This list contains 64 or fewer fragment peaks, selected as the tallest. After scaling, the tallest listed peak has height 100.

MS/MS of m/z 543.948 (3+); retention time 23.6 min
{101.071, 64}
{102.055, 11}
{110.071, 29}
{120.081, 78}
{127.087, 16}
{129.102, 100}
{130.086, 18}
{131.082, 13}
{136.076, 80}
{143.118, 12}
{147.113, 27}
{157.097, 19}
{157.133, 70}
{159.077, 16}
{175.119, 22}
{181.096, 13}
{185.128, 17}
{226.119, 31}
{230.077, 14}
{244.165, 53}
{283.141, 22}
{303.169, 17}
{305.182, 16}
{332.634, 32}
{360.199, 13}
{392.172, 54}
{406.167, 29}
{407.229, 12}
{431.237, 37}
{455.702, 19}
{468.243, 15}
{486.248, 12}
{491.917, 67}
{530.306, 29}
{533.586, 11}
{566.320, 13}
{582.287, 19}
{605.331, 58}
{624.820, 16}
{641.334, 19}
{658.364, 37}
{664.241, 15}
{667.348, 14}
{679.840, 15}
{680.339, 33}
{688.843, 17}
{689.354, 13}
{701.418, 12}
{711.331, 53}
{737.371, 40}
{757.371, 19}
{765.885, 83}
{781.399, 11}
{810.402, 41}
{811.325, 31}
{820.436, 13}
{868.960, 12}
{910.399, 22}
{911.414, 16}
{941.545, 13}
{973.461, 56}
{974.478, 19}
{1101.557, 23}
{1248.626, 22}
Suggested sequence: VGPQFKYVENYGTK
P(correct): 0.99
Modifications: none
Molecular formula: C76H112N18O22
Calculated mass: 1628.8199 Da
Share of listed intensity explained: 56%
Cleavages seen: 12 of 13
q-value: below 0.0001
Protein: Uncharacterized protein (Amuc_1412, B2UKW2)
Order not shown by the fragments: G12-T13
Assignments: 147.113 is y1, 305.182 is y3, 468.243 is y4, 582.287 is y5, 711.331 is y6, 810.402 is y7, 973.461 is y8, 1101.557 is y9, 1248.626 is y10, 624.820 is y10++, 688.843 is y11++, 737.371 is y12++, 491.917 is y12+++, 765.885 is y13++, 157.097 is b2, 820.436 is b7, 130.086 is y1-NH3, 679.840 is y11-H2O++, 680.339 is y11-NH3++, 757.371 is y13-NH3++, 129.102 is a2, 131.082 is int(GT-CO), 159.077 is int(GT), 226.119 is int(PQ), 283.141 is int(GPQ), 101.071 is immonium Q, 102.055 is immonium E, 120.081 is immonium F, 136.076 is immonium Y

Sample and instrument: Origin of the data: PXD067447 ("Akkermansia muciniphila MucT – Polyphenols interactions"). The sample was prepared from Akkermansia muciniphila ATCC BAA-835. Sample conditions: strain: MucT (ATCC BAA-835); material: cells; medium: basal medium; treatment: vehicle control; time: 21 h. The protein sample was treated with trypsin for digestion. The fragmentation method was HCD, and the measurements were made on Orbitrap Exploris 480.